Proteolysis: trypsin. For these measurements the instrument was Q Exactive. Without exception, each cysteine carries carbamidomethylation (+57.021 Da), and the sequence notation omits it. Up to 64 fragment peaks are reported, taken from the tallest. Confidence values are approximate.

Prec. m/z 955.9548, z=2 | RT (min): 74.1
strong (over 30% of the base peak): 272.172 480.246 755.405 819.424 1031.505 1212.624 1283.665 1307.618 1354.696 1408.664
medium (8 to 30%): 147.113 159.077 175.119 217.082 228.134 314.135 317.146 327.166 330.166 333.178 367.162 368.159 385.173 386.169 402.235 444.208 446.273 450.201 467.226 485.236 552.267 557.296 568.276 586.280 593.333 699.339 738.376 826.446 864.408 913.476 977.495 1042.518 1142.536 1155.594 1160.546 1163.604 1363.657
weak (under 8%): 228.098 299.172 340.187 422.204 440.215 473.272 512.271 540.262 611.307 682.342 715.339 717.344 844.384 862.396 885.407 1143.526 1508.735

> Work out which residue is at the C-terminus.
Lysine (K)

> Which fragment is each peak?
* 147.113 = y_1 +K
* 333.178 = y_3 +GE
* 480.246 = y_4 +F
* 593.333 = y_5 +I
* 819.424 = y_7 +PE
* 1031.505 = y_9 +PD
* 1160.546 = y_10 +E
* 1307.618 = y_11 +F
* 1408.664 = y_12 +T
* 159.077 = b_2 +GT
* 317.146 = b_4 +GT
* 1142.536 = y_10-H2O
* 1143.526 = y_10-NH3
* 386.169 = b_5-H2O
* 485.236 = b_6-H2O
* 586.280 = b_7-H2O
* 862.396 = b_9-H2O
* 340.187 = internal PEI
* 552.267 = internal PDPEI
* 699.339 = internal PDPEIF

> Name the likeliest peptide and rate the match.
GTGTSVTFEPDPEIFGEK - 0.99

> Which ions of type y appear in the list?
y1, y3, y4, y5, y7, y9, y10, y11 and y12.

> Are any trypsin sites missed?
There are none.

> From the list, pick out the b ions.
b2 and b4.

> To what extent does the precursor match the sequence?
The error is +0.3 ppm relative to the theoretical m/z of 955.9545.